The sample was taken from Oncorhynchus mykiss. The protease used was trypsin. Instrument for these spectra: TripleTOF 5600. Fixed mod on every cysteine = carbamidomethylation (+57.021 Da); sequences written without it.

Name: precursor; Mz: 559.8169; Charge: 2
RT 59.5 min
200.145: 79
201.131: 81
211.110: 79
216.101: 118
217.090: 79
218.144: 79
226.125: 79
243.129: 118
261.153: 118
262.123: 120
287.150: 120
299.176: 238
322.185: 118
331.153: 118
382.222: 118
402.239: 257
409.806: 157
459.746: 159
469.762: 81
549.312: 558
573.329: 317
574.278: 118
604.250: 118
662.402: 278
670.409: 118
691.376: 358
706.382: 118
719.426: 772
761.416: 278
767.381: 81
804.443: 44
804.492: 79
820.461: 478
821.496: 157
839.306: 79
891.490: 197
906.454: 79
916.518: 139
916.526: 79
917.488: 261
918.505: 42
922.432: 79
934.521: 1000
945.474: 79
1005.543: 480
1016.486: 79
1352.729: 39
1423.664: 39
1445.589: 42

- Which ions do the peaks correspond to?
  y3 +NLR	402.24
y4 +F	549.31
y5 +L	662.40
y6 +G	719.43
y7 +T	820.46
y8 +N	934.52
y9 +A	1005.54
b3 +LAN	299.18
y8-H2O	916.52
y8-NH3	917.49

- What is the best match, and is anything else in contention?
  LANTGLFNLR (prob. 0.99)

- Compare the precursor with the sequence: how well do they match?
  Theoretical m/z 559.8195; mass error -4.6 ppm.

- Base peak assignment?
  m/z 934.521 = y8; the last 8 residues (NTGLFNLR), charge 1+.

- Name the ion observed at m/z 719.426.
  m/z 719.426 is due to y6, that is, the last 6 residues (GLFNLR), charge 1+.

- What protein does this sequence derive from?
  Thimet oligopeptidase (LOC110524109, A0A8C7SFJ0), residues 591 to 600; the same sequence is also encoded elsewhere (other genes: 11).